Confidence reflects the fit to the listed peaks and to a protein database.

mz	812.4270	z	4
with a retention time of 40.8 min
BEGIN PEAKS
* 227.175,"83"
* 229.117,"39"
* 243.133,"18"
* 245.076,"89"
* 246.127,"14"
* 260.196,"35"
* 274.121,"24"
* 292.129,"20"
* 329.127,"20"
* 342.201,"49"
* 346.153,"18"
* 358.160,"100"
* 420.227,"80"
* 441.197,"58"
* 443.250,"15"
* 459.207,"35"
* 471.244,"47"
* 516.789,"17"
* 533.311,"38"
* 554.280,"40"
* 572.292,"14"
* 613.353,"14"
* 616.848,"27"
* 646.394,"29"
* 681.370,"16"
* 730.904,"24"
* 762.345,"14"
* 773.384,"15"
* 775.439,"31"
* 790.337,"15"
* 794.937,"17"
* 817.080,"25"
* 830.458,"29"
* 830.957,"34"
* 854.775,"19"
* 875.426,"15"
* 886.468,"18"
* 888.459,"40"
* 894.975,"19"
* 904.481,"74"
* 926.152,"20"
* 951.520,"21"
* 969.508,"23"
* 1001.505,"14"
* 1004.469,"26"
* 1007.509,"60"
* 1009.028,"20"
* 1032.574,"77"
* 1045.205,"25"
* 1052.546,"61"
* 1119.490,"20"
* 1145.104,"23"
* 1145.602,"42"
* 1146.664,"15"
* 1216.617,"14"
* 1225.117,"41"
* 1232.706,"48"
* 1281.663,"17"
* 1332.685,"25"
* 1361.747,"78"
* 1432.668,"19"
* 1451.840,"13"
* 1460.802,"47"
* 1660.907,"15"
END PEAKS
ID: ILDELTLC(cam)K(cam)SDLEAQVESLKEELLC(cam)LK, 45%; else ILDELTLC(cam)K(cam)SDLEAQVESLKEELIC(cam)LK, 45%
Ion assignments for the first candidate:
BEGIN PEAKS
* 227.175,"83" b2
* 229.117,"39" int LD
* 243.133,"18" int EL
* 245.076,"89" int DE
* 246.127,"14" int LC(cam)-28
* 260.196,"35" y2
* 274.121,"24" int LC(cam)
* 292.129,"20" ?
* 329.127,"20" ?
* 342.201,"49" b3
* 346.153,"18" int C(cam)K(cam)
* 358.160,"100" int LDE
* 420.227,"80" y3
* 441.197,"58" ?
* 443.250,"15" a4
* 459.207,"35" int DELT
* 471.244,"47" b4
* 516.789,"17" y8^2+
* 533.311,"38" y4
* 554.280,"40" ?
* 572.292,"14" ?
* 613.353,"14" ?
* 616.848,"27" y10^2+
* 646.394,"29" y5
* 681.370,"16" y11^2+
* 730.904,"24" y12^2+
* 762.345,"14" ?
* 773.384,"15" ?
* 775.439,"31" y6
* 790.337,"15" ?
* 794.937,"17" y13^2+
* 817.080,"25" y20^3+
* 830.458,"29" y14^2+
* 830.957,"34" y14^2+ iso1
* 854.775,"19" y21^3+
* 875.426,"15" ?
* 886.468,"18" y7-18
* 888.459,"40" y22^3+
* 894.975,"19" y15^2+
* 904.481,"74" y7
* 926.152,"20" y23^3+
* 951.520,"21" y16^2+
* 969.508,"23" ?
* 1001.505,"14" ?
* 1004.469,"26" ?
* 1007.509,"60" y25^3+
* 1009.028,"20" y17^2+
* 1032.574,"77" y8
* 1045.205,"25" y26^3+
* 1052.546,"61" y18^2+
* 1119.490,"20" ?
* 1145.104,"23" y19^2+
* 1145.602,"42" y19^2+ iso1
* 1146.664,"15" ?
* 1216.617,"14" ?
* 1225.117,"41" y20^2+
* 1232.706,"48" ?
* 1281.663,"17" y21^2+
* 1332.685,"25" ?
* 1361.747,"78" ?
* 1432.668,"19" ?
* 1451.840,"13" ?
* 1460.802,"47" y12
* 1660.907,"15" ?
END PEAKS

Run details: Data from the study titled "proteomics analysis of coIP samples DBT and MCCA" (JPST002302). Sample species: Mus musculus. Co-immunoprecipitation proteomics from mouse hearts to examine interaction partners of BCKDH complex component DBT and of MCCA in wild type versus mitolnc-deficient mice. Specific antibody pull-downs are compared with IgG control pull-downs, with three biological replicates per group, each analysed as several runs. Sample conditions: treatment: anti-MCCA antibody pull-down. Digestion of the proteins employed trypsin. The fragmentation method was HCD, and the measurements were made on Q Exactive.